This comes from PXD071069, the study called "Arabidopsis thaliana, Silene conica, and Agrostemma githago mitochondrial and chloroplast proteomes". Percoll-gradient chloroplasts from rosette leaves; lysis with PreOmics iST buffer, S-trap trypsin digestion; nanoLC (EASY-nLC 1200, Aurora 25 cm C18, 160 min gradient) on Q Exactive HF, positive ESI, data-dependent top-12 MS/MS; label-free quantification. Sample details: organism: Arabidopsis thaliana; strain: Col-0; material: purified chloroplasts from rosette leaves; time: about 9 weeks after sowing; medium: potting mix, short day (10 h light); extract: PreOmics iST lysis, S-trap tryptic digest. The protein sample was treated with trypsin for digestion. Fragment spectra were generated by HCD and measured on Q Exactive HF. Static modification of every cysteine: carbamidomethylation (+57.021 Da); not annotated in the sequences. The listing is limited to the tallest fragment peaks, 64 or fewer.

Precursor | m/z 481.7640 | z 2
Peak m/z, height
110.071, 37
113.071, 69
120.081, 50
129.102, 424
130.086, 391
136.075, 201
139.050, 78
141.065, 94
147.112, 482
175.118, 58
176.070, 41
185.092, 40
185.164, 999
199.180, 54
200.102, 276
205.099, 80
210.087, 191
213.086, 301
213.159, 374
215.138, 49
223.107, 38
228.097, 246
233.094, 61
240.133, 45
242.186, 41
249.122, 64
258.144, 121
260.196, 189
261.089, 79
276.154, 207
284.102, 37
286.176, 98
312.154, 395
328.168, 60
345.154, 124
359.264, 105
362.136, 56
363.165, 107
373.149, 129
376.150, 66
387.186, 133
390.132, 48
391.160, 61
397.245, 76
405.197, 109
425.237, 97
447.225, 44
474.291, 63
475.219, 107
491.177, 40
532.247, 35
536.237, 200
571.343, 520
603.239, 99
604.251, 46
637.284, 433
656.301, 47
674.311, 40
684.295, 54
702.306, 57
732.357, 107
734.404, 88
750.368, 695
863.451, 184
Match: VLLTMEEK
Conf.: very high, 99%
Close rivals: none in contention
Modifications: none
Chemical formula: C42H75N9O14S
Precursor mass error: -2.0 ppm
Explained intensity: 54%
Cleavages seen: 7 of 7
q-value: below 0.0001
Precursor neutral mass: 961.513 Da
Residues the ladder does not order: none
Fragment matches:
129.102: y1-18
130.086: y1-17
147.112: y1
185.164: a2
205.099: int TM-28
213.159: b2
215.138: int LT
233.094: int TM
258.144: y2-18
261.089: int ME
276.154: y2
362.136: int TME
387.186: y3-18
390.132: int MEE
405.197: y3
475.219: int LTME
491.177: int TMEE
536.237: y4
637.284: y5
732.357: y6-18
750.368: y6
863.451: y7